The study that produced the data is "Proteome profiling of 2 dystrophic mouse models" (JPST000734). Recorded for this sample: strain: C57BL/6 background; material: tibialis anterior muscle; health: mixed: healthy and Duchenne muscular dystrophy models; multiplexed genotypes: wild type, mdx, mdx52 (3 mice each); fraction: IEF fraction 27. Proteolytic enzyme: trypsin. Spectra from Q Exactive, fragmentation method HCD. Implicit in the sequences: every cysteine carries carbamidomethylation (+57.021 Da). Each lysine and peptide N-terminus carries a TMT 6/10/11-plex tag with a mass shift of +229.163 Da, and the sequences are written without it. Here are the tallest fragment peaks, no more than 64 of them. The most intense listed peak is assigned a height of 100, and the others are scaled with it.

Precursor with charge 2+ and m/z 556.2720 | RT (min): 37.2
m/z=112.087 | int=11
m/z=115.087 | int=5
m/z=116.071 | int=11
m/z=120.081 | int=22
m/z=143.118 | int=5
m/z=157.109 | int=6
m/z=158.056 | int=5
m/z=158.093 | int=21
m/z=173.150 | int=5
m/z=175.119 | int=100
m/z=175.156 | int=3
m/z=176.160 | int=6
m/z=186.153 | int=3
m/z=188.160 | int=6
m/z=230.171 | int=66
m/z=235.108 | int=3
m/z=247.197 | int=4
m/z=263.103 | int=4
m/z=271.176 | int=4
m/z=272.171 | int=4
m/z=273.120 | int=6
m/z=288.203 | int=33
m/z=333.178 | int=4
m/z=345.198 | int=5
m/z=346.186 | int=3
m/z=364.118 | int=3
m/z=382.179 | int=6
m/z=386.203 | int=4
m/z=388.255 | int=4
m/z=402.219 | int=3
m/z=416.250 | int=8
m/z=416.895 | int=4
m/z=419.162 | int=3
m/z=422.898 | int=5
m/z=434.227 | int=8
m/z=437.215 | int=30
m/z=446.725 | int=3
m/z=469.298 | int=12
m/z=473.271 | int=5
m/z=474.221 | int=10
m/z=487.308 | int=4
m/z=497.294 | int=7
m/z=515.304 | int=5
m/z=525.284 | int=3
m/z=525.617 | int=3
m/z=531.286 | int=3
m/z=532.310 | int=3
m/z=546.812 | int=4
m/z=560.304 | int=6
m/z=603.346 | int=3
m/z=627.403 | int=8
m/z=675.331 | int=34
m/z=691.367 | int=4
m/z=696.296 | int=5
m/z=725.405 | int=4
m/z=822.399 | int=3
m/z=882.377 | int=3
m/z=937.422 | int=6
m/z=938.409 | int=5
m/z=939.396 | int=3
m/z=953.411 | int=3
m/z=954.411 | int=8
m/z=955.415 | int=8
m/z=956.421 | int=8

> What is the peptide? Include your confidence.
WGSDFDR
Confidence: firm

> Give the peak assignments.
ion	m/z
y1 +R	175.119
y3 +FD	437.215
y6 +GSD	696.296
b1 +W	416.250
b2 +G	473.271
b3 +S	560.304
b4 +D	675.331
b5 +F	822.399
b6 +D	937.422
y1-H2O	157.109
y1-NH3	158.093
y2-NH3	273.120
a1	388.255
a3	532.310
internal DF-CO	235.108
internal DF	263.103
immonium R-NH3	112.087
immonium F	120.081
cleaved tag	230.171

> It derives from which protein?
Unconventional myosin-XVIIIa (Myo18a, A0A4Y5WWJ7), residues 2078 to 2084.

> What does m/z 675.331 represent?
mz=675.331; ion=b4; description=the first 4 residues (WGSD), charge 1+

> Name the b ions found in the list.
b1, b2, b3, b4, b5 and b6.